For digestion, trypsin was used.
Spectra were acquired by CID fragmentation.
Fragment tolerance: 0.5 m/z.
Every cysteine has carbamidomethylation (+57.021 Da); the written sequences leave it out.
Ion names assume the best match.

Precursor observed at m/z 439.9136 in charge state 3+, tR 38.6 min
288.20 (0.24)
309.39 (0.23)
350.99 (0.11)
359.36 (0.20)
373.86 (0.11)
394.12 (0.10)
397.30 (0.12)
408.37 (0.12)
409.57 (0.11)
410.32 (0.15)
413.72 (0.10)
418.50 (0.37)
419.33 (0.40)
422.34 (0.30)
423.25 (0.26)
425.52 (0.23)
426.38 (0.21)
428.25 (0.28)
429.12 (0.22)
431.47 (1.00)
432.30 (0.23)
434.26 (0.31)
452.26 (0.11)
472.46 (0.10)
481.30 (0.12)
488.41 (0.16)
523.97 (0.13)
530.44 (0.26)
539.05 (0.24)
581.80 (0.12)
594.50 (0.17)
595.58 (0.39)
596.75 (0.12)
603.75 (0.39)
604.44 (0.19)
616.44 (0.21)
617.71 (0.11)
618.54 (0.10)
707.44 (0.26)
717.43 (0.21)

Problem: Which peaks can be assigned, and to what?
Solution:
595.58 y10++
434.26 precursor-H2O+++
539.05 y9++
408.37 b7++
481.30 y8++
350.99 b6++
452.26 b4-H2O+

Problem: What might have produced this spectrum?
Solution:
1. KLDLTEDDIKK (0.95)

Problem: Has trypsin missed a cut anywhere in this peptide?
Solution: 2 (after K1 and K10).

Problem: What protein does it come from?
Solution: Penicillin-binding protein 3 (pbpC, P42971), residues 200 to 210.

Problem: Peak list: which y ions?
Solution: y8, y9 and y10.